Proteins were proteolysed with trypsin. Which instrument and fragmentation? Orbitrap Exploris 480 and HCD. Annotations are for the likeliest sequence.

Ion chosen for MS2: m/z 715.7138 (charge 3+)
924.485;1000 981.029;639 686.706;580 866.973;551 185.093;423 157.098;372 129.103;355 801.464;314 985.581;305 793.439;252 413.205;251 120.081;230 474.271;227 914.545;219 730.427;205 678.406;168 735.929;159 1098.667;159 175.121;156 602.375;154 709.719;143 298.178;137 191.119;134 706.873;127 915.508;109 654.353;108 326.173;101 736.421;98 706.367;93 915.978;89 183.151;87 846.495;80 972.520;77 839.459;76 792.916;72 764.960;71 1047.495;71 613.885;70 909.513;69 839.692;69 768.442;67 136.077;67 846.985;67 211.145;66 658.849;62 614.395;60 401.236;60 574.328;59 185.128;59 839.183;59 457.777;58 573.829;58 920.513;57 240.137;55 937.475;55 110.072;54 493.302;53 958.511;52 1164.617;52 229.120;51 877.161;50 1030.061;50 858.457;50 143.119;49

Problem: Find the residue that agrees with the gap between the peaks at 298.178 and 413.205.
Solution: That is a gap of 115.027, so it matches aspartate (D) (residue mass 115.027).

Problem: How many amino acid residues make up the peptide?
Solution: Number of residues: 19.

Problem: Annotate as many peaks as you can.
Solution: 175.121 is y1 +R | 474.271 is y4 +GLE | 602.375 is y5 +K | 730.427 is y6 +Q | 801.464 is y7 +A | 401.236 is y7++ | 914.545 is y8 +L | 457.777 is y8++ | 985.581 is y9 +A | 493.302 is y9++ | 1098.667 is y10 +L | 613.885 is y11++ +K | 678.406 is y12++ +E | 735.929 is y13++ +D | 793.439 is y14++ +D | 866.973 is y15++ +F | 924.485 is y16++ +D | 981.029 is y17++ +L | 654.353 is y17+++ | 686.706 is y18+++ +P | 185.093 is b2 +SP | 298.178 is b3 +L | 413.205 is b4 +D | 858.457 is y15-NH3++ | 915.978 is y16-NH3++ | 972.520 is y17-NH3++ | 157.098 is a2 | 709.719 is prec-H2O+++ | 183.151 is internal-PL-CO | 185.128 is internal-LA | 211.145 is internal-PL | 229.120 is internal-LD | 326.173 is internal-PLD | 120.081 is immonium F

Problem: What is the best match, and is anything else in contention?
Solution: SPLDFDDEKLALAQKGLER
Estimated confidence: 99%